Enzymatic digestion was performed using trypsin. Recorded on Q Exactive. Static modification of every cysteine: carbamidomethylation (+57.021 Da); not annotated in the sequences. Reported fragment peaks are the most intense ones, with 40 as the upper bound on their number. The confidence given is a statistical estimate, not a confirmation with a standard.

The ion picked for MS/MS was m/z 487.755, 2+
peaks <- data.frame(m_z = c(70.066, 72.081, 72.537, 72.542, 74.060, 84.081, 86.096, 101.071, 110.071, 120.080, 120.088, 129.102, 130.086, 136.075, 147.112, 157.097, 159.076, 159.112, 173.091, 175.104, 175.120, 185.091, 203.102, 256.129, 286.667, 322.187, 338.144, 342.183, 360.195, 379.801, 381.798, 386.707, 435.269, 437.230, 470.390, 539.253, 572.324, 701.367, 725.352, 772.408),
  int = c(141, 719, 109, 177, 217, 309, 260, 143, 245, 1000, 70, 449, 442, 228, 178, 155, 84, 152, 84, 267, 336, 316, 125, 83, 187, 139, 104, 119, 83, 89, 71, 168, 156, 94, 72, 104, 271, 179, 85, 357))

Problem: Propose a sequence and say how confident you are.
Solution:
#1 TTAEHLFR 0.99

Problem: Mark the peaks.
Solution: immonium F 120.080 | y6 772.408 | y1 175.120 | b2-H2O 185.091 | y4 572.324 | a2 175.104 | immonium L/I 86.096 | immonium H 110.071 | a1 74.060 | y4++ 286.667 | y5 701.367 | y6++ 386.707 | y3 435.269 | y2 322.187 | b2 203.102 | y5-H2O++ 342.183 | internal-AEH 338.144 | y7++ 437.230 | internal-TA 173.091 | b3-H2O 256.129

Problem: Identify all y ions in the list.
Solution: y1, y2, y3, y4, y5, y6 and y7.

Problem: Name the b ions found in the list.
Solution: b2.

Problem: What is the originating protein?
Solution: Large ribosomal subunit protein uL13 (rplM, A0A0K2GC42), residues 87 to 94.

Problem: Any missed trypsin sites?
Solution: No site was missed.